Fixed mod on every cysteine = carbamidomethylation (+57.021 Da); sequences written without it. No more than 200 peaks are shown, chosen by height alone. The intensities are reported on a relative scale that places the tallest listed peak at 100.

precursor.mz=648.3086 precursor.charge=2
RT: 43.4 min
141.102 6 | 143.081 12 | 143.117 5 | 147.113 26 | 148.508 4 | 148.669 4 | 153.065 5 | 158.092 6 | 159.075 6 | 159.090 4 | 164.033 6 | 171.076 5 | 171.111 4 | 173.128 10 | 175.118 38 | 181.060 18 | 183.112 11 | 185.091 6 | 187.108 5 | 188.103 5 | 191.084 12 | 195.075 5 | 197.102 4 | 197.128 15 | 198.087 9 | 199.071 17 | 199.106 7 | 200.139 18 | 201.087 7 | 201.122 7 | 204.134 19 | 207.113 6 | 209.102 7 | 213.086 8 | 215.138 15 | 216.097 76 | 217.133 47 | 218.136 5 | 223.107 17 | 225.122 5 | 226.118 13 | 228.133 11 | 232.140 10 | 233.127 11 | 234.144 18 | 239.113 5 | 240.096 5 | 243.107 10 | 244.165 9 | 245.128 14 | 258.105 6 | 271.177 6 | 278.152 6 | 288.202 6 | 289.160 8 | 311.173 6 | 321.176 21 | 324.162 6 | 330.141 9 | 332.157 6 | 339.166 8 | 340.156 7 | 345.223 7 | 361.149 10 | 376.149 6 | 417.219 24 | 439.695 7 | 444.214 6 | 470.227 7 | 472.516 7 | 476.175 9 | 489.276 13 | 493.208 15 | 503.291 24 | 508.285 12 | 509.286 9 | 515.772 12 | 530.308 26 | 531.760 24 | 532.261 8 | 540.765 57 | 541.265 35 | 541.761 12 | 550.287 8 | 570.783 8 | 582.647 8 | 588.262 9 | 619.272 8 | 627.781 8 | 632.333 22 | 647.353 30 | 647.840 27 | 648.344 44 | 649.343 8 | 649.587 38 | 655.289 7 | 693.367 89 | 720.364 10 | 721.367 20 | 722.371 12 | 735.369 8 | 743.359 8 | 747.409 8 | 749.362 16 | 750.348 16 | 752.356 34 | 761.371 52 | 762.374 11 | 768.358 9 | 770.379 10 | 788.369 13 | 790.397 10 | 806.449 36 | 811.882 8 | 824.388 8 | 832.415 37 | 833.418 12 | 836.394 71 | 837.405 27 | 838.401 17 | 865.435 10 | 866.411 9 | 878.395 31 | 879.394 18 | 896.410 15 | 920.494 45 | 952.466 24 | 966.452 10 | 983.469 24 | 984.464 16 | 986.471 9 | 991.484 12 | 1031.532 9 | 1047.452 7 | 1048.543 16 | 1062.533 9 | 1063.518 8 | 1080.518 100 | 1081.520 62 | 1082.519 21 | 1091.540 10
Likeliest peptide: SQPFSGEEISSK - 0.99
Modified residues: none; Chemical formula: C55H86N14O22; Monoisotopic mass: 1294.6041 Da; Error: -1.1 ppm; Bond coverage: 7 of 11; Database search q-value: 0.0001; Organism: Homo sapiens; Order not fixed by the main ion series: S1-Q2, G6-I9
Interpreted peaks: 147.113: y1, 234.144: y2, 321.176: y3, 749.362: y7, 836.394: y8, 983.469: y9, 1080.518: y10, 540.765: y10++, 216.097: b2, 966.452: y9-NH3, 531.760: y10-H2O++, 198.087: b2-H2O, 199.071: b2-NH3, 188.103: a2, 332.157: internal PFS, 532.261: y10-H2O++ iso1, 541.265: y10++ iso1, 541.761: y10++ iso2, 837.405: y8 iso1, 838.401: y8 iso2, 984.464: y9 iso1, 1081.520: y10 iso1, 1082.519: y10 iso2

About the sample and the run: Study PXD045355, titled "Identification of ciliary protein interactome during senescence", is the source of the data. The origin of the sample is Homo sapiens. Sample conditions: strain: RPTEC/TERT1; material: renal proximal tubular epithelial cells; genotype: APEX2 only; extract: streptavidin enrichment of biotinylated proteins. Protein cleavage by trypsin. The mass spectrometer used for acquisition was Q Exactive.